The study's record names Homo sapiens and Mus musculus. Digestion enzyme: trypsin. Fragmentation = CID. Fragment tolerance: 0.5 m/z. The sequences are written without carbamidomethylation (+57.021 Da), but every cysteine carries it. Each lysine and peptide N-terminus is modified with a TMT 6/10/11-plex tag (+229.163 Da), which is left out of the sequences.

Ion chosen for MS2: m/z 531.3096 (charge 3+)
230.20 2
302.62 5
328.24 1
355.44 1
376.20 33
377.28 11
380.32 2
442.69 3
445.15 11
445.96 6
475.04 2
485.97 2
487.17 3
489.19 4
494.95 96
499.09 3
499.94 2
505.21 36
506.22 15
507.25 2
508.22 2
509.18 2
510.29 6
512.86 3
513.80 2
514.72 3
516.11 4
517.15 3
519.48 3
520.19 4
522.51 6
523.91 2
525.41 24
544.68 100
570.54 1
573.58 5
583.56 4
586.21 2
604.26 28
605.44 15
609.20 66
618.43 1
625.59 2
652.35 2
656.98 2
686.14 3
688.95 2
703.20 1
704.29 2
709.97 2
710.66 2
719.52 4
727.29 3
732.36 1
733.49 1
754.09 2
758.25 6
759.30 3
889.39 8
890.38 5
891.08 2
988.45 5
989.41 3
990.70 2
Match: QVTEAMVVEK - secure
Chemical formula: C64[13C]8H124N14[15N]2O21S | Monoisotopic mass: 1590.9057 Da | Error: +0.8 ppm | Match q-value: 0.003 | Protein: Echinoderm microtubule-associated protein-like 6 (Eml6, Q5SQM0) | Taxon: Mus musculus | Observed mass: 1590.907 Da
Assigned peaks: 544.68 is b8²⁺; 494.95 is b7²⁺; 609.20 is b9²⁺; 505.21 is y2; 376.20 is y1; 604.26 is y3; 525.41 is precursor-H2O³⁺; 605.44 is y3 iso1; 506.22 is y2 iso1; 445.15 is b6²⁺; 377.28 is y1 iso1; 889.39 is b6; 758.25 is b5; 890.38 is b6 iso1; 988.45 is b7; 302.62 is y3²⁺; 989.41 is b7 iso1; 759.30 is b5 iso1